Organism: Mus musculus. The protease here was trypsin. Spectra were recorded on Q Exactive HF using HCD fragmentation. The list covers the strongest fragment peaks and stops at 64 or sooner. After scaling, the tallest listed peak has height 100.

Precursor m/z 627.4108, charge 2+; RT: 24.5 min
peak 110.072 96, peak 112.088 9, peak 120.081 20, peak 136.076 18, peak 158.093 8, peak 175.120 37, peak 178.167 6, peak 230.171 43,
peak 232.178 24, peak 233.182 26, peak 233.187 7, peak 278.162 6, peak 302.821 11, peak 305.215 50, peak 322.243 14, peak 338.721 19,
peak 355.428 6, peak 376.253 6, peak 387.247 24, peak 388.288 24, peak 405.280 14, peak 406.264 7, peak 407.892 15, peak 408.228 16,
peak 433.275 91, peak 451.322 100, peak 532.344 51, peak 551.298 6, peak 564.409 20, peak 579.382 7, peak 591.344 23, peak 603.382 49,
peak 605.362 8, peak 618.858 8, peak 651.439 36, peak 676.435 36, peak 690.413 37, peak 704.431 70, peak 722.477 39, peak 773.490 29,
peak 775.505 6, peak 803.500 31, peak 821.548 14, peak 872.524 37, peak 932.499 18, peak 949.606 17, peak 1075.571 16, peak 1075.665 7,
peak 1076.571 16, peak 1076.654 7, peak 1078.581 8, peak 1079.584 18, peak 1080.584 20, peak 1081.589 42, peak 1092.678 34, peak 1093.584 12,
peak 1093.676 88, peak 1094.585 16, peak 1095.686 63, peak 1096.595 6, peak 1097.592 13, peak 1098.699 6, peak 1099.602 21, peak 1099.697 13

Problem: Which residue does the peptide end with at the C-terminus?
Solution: K, that is, lysine.

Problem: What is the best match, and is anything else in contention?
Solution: {"[TMTpro]-AGVASLK[TMTpro]": "very strong"}

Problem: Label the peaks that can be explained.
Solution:
305.215 intact tag
376.253 b1
405.280 a2
433.275 b2
451.322 y1
532.344 b3
564.409 y2
603.382 b4
651.439 y3
690.413 b5
722.477 y4
775.505 a6
803.500 b6
821.548 y5